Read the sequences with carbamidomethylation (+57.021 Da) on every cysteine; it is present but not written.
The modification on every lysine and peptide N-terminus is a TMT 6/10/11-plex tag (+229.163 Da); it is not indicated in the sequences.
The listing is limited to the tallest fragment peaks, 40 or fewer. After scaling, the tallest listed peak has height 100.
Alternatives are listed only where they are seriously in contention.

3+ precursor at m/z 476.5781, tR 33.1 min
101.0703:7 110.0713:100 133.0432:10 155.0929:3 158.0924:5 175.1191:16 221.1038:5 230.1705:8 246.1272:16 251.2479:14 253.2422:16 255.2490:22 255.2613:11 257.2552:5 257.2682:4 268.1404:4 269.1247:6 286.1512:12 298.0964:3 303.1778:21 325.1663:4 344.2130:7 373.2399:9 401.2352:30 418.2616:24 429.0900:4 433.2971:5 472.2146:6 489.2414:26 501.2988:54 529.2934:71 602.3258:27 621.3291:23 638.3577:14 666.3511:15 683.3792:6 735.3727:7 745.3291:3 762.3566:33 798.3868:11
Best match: GGGQHCIGEQR, good
Mods: only the fixed ones | Intensity explained: 72% | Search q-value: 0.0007 | Protein match: Complement component C7 (A0A3Q2E5W8) | Position in protein: 462-472 | Neutral mass: 1426.712 Da | Order taken from the database: G1-G2, G8-E9
Peak identities: Q immonium = 101.0703, H immonium = 110.0713, C(cam) immonium = 133.0432, y(1)-NH3 = 158.0924, y(1) = 175.1191, tag ion = 230.1705, y(2)-NH3 = 286.1512, internal HC = 298.0964, y(2) = 303.1778, b(5)-NH3^2 = 325.1663, b(2) = 344.2130, a(3) = 373.2399, b(3) = 401.2352, y(4)-NH3 = 472.2146, y(4) = 489.2414, a(4) = 501.2988, b(4) = 529.2934, y(5) = 602.3258, a(5) = 638.3577, b(5) = 666.3511, y(6)-NH3 = 745.3291, y(6) = 762.3566

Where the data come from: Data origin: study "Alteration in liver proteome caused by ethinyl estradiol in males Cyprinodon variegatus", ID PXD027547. Taxon: Cyprinodon variegatus. Experimental condition: run type: fraction series; material: liver; sex: male; TMT mix: 5 ethinyl estradiol 100 ng/L pools and 5 solvent control (DMSO) pools; time: 7 days exposure. Protease for the digest: trypsin. The mass spectrometer was LTQ Orbitrap Elite.